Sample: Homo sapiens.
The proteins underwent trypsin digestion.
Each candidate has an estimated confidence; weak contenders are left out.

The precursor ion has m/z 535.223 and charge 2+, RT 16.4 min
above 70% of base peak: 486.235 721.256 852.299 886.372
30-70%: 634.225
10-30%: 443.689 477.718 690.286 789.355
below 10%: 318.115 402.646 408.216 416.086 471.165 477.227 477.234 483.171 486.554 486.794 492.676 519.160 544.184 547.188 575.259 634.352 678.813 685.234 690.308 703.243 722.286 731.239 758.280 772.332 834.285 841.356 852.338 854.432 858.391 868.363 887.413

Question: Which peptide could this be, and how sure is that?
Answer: LS[+79.9663]VDY[+79.9663]GKK - 0.99

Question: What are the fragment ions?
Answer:
575.259 y4
690.286 y5
789.355 y6
772.332 y6-NH3
858.391 y7-H3PO4
486.235 parent-H3PO4²⁺
416.086 int. DY[+79.9663]G
544.184 int. DY[+79.9663]GK

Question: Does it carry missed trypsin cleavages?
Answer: 1 skipped, after K7.